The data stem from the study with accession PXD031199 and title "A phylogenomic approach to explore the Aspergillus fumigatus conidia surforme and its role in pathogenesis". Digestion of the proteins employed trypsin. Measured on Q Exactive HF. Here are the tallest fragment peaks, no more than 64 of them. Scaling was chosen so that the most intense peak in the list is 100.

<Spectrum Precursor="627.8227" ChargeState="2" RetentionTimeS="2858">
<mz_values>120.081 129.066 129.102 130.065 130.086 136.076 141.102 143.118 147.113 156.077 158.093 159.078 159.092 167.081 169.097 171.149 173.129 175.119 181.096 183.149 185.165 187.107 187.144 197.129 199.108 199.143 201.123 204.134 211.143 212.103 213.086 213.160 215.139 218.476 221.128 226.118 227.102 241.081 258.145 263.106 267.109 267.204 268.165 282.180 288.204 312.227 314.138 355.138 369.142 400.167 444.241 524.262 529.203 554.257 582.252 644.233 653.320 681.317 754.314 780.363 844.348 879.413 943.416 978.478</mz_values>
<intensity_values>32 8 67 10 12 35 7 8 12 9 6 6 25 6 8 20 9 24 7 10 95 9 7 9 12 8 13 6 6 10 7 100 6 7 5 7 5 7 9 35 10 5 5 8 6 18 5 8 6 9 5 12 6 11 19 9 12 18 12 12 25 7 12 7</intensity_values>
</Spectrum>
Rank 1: VLVVSIDEHPM[Oxidation]
Reliability: secure, 99%
Not ruled out: none in contention
Formula: C55H91N13O18S; Calculated monoisotopic mass: 1253.6326 Da; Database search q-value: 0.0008; Cleavage: one end was not made by the enzyme; Stretches of unproven order: V1-L2, S5-I6, P10-M11
Marked peaks:
263.11: y_2
400.17: y_3
529.20: y_4
644.23: y_5
844.35: y_7
943.42: y_8
213.16: b_2
312.23: b_3
199.11: y_2-CH4SO
879.41: y_8-CH4SO
185.17: a_2